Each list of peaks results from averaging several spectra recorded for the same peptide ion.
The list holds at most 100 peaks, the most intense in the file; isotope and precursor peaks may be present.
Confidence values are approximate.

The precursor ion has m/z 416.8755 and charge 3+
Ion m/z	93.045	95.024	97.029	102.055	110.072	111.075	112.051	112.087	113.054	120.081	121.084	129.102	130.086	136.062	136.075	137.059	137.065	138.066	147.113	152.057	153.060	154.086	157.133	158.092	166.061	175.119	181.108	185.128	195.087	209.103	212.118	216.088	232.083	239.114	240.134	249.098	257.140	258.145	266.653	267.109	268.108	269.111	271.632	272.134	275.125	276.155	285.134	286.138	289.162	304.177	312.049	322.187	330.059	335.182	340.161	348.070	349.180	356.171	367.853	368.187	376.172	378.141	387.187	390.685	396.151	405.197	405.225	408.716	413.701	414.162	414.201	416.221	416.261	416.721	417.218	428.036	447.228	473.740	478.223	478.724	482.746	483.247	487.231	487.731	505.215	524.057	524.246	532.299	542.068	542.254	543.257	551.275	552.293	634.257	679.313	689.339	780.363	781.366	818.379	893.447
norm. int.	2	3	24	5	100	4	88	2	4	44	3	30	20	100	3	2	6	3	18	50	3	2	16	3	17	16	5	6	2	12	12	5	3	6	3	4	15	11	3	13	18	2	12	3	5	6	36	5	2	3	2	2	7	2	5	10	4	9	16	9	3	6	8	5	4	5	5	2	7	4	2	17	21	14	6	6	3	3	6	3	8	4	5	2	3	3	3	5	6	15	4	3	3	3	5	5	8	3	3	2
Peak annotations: 147.113 y1 +K; 276.155 y2 +E; 405.197 y3 +E; 542.254 y4 +H; 271.632 y4 2+; 679.313 y5 +H; 340.161 y5 2+; 780.363 y6 +T; 390.685 y6 2+; 893.447 y7 +L; 447.228 y7 2+; 482.746 y8 2+ +A; 551.275 y9 2+ +H; 367.853 y9 3+; 285.134 b2 +FH; 356.171 b3 +A; 487.231 b8 2+; 129.102 y1-H2O; 130.086 y1-NH3; 258.145 y2-H2O; 387.187 y3-H2O; 524.246 y4-H2O; 473.740 y8-H2O 2+; 552.293 b5-H2O; 257.140 a2; 322.187 internal HAL; 376.172 internal THH; 378.141 internal HEE-H2O; 396.151 internal HEE; 505.215 internal THHE; 102.055 imm. E; 110.072 imm. H; 120.081 imm. F; 111.075 imm. H M+1; 121.084 imm. F M+1; 272.134 y4 2+ M+1; 286.138 b2 M+1; 368.187 y9 3+ M+1; 483.247 y8 2+ M+1; 487.731 b8 2+ M+1; 543.257 y4 M+1; 781.366 y6 M+1
Leading candidate: FHALTHHEEK [0.99]
Formula: C56H81N17O16; Intensity explained: 44%; Bond coverage: 9 of 9; Protein match: Pirin-like protein YhaK (yhaK, P42624); Residues whose order the peaks leave open: none

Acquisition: The sample was obtained from Escherichia coli. Fragmentation = HCD.